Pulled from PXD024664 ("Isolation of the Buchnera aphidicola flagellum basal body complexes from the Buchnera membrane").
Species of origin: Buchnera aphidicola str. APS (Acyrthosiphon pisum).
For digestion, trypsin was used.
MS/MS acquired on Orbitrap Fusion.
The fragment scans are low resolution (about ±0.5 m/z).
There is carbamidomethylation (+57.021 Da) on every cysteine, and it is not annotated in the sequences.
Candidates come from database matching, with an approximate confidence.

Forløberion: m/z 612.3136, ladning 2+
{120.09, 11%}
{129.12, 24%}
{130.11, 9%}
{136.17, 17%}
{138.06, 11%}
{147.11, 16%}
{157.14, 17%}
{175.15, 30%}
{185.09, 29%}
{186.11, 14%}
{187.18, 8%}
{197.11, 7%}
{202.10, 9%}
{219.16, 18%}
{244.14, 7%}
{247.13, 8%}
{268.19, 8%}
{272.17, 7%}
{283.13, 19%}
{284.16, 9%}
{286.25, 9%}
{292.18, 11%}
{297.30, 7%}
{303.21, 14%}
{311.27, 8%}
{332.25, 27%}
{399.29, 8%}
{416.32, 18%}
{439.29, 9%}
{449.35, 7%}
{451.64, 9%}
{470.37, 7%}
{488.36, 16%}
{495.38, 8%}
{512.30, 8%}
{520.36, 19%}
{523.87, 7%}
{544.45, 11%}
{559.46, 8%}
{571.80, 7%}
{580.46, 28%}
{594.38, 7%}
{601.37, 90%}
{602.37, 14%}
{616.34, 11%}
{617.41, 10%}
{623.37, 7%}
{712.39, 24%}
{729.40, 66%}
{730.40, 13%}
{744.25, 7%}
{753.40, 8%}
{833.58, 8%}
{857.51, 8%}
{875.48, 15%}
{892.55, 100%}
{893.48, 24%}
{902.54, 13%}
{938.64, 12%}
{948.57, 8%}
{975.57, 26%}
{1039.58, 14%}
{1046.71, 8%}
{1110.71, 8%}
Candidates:
1. LAM(+15.99)YQGQLQR	99%
Mods: oxidation on M3; Calculated mass: 1222.6128 Da; Error: -0.2 ppm; Matched intensity: 57%; Bonds covered: 9 of 9; From protein: ATP-dependent protease subunit HslV (hslV, P57115); Position in protein: 65-74; Order not shown by the fragments: none
Fragment annotation: 136.17 -> imm Y | 157.14 -> a2 or y1-H2O | 175.15 -> y1 | 185.09 -> b2 | 286.25 -> y2-NH3 | 303.21 -> y2 | 332.25 -> b3 | 399.29 -> y3-NH3 | 416.32 -> y3 | 495.38 -> b4 | 520.36 -> y8 2+ | 544.45 -> y4 | 601.37 -> y5 | 602.37 -> y5 isotope | 623.37 -> b5 | 712.39 -> y6-NH3 | 729.40 -> y6 | 730.40 -> y6 isotope | 875.48 -> y7-NH3 | 892.55 -> y7 | 893.48 -> y7 isotope | 1039.58 -> y8 | 1110.71 -> y9